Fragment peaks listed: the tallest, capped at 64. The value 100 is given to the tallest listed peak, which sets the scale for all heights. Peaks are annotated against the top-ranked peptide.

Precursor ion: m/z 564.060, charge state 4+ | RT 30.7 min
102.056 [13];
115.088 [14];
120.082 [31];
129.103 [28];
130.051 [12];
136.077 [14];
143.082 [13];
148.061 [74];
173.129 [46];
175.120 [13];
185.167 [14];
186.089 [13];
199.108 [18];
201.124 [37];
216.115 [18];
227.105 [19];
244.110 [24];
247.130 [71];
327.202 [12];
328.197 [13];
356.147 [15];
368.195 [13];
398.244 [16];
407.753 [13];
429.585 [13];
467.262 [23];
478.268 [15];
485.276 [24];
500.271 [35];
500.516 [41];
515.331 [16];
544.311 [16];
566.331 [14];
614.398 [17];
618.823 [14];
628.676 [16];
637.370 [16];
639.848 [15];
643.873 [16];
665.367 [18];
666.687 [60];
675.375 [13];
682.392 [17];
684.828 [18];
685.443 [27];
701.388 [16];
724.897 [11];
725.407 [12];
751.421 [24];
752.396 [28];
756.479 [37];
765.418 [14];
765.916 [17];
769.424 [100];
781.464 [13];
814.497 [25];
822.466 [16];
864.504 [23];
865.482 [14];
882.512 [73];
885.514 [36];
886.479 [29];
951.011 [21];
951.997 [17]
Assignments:
m/z 175.12: y1 +R
m/z 544.31: y8(2+)
m/z 643.87: y10(2+) +AK
m/z 429.59: y10(3+)
m/z 701.39: y11(2+) +D
m/z 765.42: y12(2+) +Q
m/z 886.48: y14(2+) +EI
m/z 951.01: y15(2+) +E
m/z 666.69: y16(3+) +P
m/z 500.27: y16(4+)
m/z 143.08: b2 +AA
m/z 115.09: a2
m/z 102.06: E immonium
m/z 765.92: y12(2+) M+1
Match: AALPEEIQDAKWILSERQR
Conf.: 90%
Other possibilities: none close
Molecular formula: C99H161N29O31; Theoretical neutral mass: 2252.1913 Da; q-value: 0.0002; Protein: Archaeal/vacuolar-type H+-ATPase subunit H (DEACI_0853, A0A8S0W506); Protein positions: 46-64

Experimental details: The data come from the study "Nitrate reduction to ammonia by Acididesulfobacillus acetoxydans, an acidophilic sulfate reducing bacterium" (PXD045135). Source organism: Acididesulfobacillus acetoxydans. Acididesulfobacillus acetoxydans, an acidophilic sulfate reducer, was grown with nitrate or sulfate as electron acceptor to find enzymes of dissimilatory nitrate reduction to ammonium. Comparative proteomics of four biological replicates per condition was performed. The protein sample was treated with trypsin for digestion. Tandem mass spectra were obtained on Orbitrap Exploris 480 by means of HCD fragmentation.